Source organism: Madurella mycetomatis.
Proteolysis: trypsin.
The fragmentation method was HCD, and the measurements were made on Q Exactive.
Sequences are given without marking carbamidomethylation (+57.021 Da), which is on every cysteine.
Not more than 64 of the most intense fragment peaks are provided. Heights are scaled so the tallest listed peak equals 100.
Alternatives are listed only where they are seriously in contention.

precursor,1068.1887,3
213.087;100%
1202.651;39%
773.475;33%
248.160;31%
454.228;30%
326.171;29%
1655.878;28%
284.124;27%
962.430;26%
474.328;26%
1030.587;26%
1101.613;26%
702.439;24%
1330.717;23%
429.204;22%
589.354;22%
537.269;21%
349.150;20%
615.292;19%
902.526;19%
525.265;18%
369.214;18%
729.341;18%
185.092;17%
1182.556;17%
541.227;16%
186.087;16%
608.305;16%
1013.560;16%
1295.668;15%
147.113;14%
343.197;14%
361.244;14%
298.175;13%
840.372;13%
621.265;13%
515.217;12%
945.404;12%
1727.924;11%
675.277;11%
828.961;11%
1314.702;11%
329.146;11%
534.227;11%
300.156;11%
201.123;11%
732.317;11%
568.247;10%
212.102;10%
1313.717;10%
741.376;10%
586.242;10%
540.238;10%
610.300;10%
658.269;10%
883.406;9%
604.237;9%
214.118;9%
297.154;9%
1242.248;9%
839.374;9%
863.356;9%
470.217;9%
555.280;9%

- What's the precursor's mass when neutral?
  First m/z − 1.00728, then × 3: 3201.544 Da.

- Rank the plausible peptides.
  ANYGQSAGNVGDEGGVAPDIQTAQEALDLITK, firm

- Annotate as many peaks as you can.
  y(1) = 147.113, PD-CO internal = 185.092, b(2) = 186.087, PD internal = 213.087, NV internal = 214.118, y(2) = 248.160, APD internal = 284.124, ALD internal = 300.156, PDI internal = 326.171, AQE internal = 329.146, IQT internal = 343.197, b(3) = 349.150, y(3) = 361.244, PDIQ internal = 454.228, y(4) = 474.328, b(5) = 534.227, PDIQT internal = 555.280, y(5) = 589.354, b(6)-NH3 = 604.237, b(6) = 621.265, b(7)-NH3 = 675.277, y(6) = 702.439, y(7) = 773.475, b(9) = 863.356, b(10)-NH3 = 945.404, b(10) = 962.430, y(10) = 1101.613, y(11) = 1202.651, y(12) = 1330.717, y(15) = 1655.878

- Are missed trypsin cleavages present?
  None were missed.

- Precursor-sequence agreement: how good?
  Computed m/z 1068.1881, giving +0.5 ppm error.

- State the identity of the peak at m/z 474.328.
  m/z 474.328, ion y(4), the last 4 residues (LITK), charge 1+.